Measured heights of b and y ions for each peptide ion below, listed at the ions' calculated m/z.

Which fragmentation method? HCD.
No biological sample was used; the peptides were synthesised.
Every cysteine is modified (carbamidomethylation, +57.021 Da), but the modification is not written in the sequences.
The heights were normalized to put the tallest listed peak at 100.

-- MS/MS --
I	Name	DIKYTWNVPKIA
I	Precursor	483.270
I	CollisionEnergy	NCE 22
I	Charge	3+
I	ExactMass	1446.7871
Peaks
[428.287, 100] [y4]
[921.446, 32] [b7]
[641.398, 26] [y6]
[610.345, 25] [y10²⁺]
[461.227, 21] [b7²⁺]
[229.118, 14] [b2]
[527.355, 14] [y5]
[621.324, 13] [b5]
[404.205, 10] [b6²⁺]
[807.404, 8] [b6]
[214.647, 8] [y4²⁺]

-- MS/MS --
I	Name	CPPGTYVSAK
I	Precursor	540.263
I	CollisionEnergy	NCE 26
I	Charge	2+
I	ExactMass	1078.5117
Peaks
[822.436, 100] [y8]
[460.248, 46] [y9²⁺]
[411.721, 41] [y8²⁺]
[258.091, 13] [b2]
[725.383, 11] [y7]
[305.182, 6] [y3]
[355.143, 5] [b3]
[919.488, 4] [y9]
[147.113, 4] [y1]
[567.314, 4] [y5]
[668.361, 3] [y6]
[404.250, 3] [y4]
[218.150, 2] [y2]
[933.413, 1] [b9]
[775.344, 1] [b7]
[862.376, 1] [b8]
[412.165, 1] [b4]
[513.213, 1] [b5]

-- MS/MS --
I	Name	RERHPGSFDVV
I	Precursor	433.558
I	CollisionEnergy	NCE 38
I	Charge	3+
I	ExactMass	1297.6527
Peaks
[541.760, 100] [b9²⁺]
[118.086, 27] [y1]
[290.159, 7] [b4²⁺]
[410.712, 7] [b7²⁺]
[484.246, 7] [b8²⁺]
[442.252, 6] [b3]
[367.196, 6] [b6²⁺]
[286.151, 3] [b2]

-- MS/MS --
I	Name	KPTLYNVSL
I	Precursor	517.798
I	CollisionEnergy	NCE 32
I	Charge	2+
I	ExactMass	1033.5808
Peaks
[717.393, 100] [b6]
[219.134, 96] [y2]
[816.461, 74] [b7]
[132.102, 59] [y1]
[603.350, 31] [b5]
[903.493, 20] [b8]
[440.287, 19] [b4]
[359.200, 13] [b6²⁺]
[226.155, 11] [b2]
[452.250, 5] [b8²⁺]
[327.203, 3] [b3]
[408.734, 3] [b7²⁺]
[318.202, 2] [y3]
[302.179, 1] [b5²⁺]

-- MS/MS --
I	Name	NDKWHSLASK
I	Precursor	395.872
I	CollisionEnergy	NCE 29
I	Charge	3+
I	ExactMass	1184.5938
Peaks
[505.298, 100] [y5]
[478.769, 91] [y8²⁺]
[536.283, 90] [y9²⁺]
[234.145, 80] [y2]
[305.182, 74] [y3]
[642.357, 61] [y6]
[147.113, 54] [y1]
[414.722, 38] [y7²⁺]
[828.436, 36] [y7]
[418.266, 33] [y4]
[321.682, 26] [y6²⁺]
[384.675, 24] [b6²⁺]
[230.077, 18] [b2]
[681.310, 4] [b5]
[476.735, 4] [b8²⁺]
[768.342, 4] [b6]

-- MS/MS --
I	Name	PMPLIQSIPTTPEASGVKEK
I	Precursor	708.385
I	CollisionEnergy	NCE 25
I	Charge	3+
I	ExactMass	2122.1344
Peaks
[948.028, 100] [y18²⁺]
[622.330, 82] [y12²⁺]
[1243.653, 57] [y12]
[944.505, 48] [y9]
[472.756, 44] [y9²⁺]
[229.101, 25] [b2]
[786.417, 15] [y15²⁺]
[842.959, 13] [y16²⁺]
[880.496, 11] [b8]
[767.412, 10] [b7]
[718.409, 9] [y7]
[680.380, 9] [b6]
[552.321, 7] [b5]
[722.388, 7] [y14²⁺]
[439.237, 7] [b4]
[1045.552, 7] [y10]
[1146.600, 6] [y11]
[647.372, 6] [y6]
[523.280, 6] [y10²⁺]
[1179.644, 5] [b11]
[147.113, 5] [y1]
[847.452, 4] [y8]
[678.872, 3] [y13²⁺]
[1443.769, 3] [y14]
[1013.548, 3] [y19²⁺]
[1356.737, 2] [y13]
[1078.597, 2] [b10]
[899.501, 2] [y17²⁺]
[560.340, 2] [y5]